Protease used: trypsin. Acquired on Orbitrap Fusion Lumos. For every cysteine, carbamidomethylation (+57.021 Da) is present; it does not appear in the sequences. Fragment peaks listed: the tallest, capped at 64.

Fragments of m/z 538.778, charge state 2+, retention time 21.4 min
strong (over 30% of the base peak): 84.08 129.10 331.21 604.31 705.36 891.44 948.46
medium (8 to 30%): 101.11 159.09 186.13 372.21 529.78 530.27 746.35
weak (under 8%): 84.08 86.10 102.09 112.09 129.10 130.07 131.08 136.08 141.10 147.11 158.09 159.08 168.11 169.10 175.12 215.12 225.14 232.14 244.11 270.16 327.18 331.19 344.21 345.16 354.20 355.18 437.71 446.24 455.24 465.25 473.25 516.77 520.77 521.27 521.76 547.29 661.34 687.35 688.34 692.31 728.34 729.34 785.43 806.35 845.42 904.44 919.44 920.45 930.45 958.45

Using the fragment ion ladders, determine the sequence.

The precursor ion at m/z 538.778 carries charge 2+, so its neutral mass is 1075.541 Da.

y series, reading in from the C-terminus, initial value water plus a proton (19.018):
y1 175.12: +156.10 = R
y2 232.14: +57.02 = G
y3 331.21: +99.07 = V
y4 446.24: +115.03 = D
y5 547.29: +101.05 = T
y6 604.31: +57.02 = G
y7 705.36: +101.05 = T
y8 891.44: +186.08 = W
y9 948.46: +57.02 = G
The whole peptide (MH+) lies 128.09 above the last y ion, matching K

b series | from N-terminus | start H+ (1.007):
b2 186.13: +185.12 = a gap that could be G + K
b3 372.21: +186.08 = W
b4 473.25: +101.04 = T
b5 530.27: +57.02 = G
b7 746.35: +216.08 = a gap that could be D + T, or E + S
b8 845.42: +99.07 = V
The whole peptide (MH+ - H2O) lies 213.12 above the last b ion, matching a gap that could be G + R, or N + V

The peptide that matches is KGWTGTDVGR, with a calculated mass of 1075.541 Da.

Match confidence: near certain
Fragment annotation: y9 = 948.46, y7 = 705.36, y3 = 331.21, imm. K-17 = 84.08, y6 = 604.31, y8 = 891.44, b5 = 530.27, parent-18^2 = 529.78, b7 = 746.35, b2 = 186.13, b3 = 372.21, imm. W = 159.09, a1 = 101.11, y1 = 175.12, y5 = 547.29, b4-18 = 455.24, b2-18 = 168.11, y2 = 232.14, b4 = 473.25, y9-18 = 930.45, b2-17 = 169.10, a3 = 344.21, b7-18 = 728.34, b3-17 = 355.18, int TG-28 = 131.08, y2-17 = 215.12, int TG = 159.08, y7-18 = 687.35, y1-17 = 158.09, b3-18 = 354.20, int GW = 244.11, y4 = 446.24, b8 = 845.42, y7-17 = 688.34, imm. R-17 = 112.09, y8-17^2 = 437.71, int GWT = 345.16